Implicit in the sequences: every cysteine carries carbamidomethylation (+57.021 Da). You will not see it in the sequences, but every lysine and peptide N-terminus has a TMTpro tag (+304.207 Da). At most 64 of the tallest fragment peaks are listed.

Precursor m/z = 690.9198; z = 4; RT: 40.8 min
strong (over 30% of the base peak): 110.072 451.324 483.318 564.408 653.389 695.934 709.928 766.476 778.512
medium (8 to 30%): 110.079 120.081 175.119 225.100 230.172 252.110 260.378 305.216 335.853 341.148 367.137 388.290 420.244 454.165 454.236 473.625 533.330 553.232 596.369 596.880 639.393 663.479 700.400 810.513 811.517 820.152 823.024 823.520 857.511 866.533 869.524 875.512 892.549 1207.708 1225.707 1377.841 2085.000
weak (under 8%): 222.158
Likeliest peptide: DIKPENLLISHNDVLK (near certain)
Modified residues: only the fixed ones
Calculated monoisotopic mass: 2759.6367 Da
Precursor mass error: +4.8 ppm
Intensity explained: 72%
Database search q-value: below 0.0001
Protein: Cyclin-dependent kinase-like 5 (Cdkl5, Q3UTQ8)
Protein positions: 135-150
Neutral mass: 2759.650 Da
Residues the ladder does not order: P4-E5
Labelled peaks:
imm. H	110.072
b7++	709.928
b6++	653.389
b8++	766.476
y2	564.408
b3++	483.318
y1	451.324
y4	778.512
y3	663.479
y5	892.549
int SH	225.100
b5++	596.369
cleaved tag	305.216
b9++ M+1	823.520
int HND	367.137
b1	420.244
b9++	823.024
int PEN	341.148
b10++	866.533
y5-NH3	875.512
int HN	252.110
b2	533.330
int PENL	454.236

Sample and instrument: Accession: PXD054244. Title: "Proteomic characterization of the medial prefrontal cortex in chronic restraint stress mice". The sample material stems from Mus musculus. The sample: material: medial prefrontal cortex. enzyme=trypsin. Acquired on Orbitrap Fusion Lumos.